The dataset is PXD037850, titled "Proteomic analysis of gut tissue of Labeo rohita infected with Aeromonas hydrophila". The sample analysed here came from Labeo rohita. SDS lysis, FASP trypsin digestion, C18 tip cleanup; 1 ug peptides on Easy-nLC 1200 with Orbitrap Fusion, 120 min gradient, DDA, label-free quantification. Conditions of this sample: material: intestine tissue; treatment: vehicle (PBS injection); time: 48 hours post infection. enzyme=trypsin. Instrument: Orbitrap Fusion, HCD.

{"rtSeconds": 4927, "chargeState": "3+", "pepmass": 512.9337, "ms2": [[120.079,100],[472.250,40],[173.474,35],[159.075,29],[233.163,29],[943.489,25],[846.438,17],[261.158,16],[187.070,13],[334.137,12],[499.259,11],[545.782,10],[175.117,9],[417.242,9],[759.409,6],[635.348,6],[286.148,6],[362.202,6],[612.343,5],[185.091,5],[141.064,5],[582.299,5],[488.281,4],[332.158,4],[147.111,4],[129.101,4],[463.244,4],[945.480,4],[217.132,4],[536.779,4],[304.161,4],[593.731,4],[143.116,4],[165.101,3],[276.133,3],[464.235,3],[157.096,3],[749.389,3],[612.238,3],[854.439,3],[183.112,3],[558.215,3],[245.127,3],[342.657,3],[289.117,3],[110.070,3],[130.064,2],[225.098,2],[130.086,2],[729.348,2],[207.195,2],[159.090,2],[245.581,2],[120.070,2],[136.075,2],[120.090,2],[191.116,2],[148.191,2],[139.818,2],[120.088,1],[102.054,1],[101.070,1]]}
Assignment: DAFLFPSFIHSQK
How sure: 99%
Error: +1.3 ppm | Matched intensity: 72% | Backbone bonds with an ion: 10 of 12 | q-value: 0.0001 | Neutral mass: 1535.779 Da | Order taken from the database: D1-A2, S11-Q12
Fragment assignments: {"120.08": "imm(F)", "472.25": "y8++", "159.08": "a2", "233.16": "internal-FL-CO", "943.49": "y8", "846.44": "y7", "261.16": "internal-FL", "187.07": "b2", "334.14": "b3", "499.26": "y4", "545.78": "y9++", "759.41": "y6", "362.20": "y3", "612.34": "y5", "185.09": "internal-PS", "582.30": "internal-PSFIH", "332.16": "internal-FPS", "147.11": "y1", "129.10": "y1-H2O", "463.24": "y8-H2O++", "217.13": "internal-FP-CO", "536.78": "y9-H2O++", "157.10": "internal-PS-CO", "245.13": "internal-FP", "110.07": "imm(H)", "225.10": "internal-HS", "130.09": "y1-NH3", "101.07": "imm(Q)"}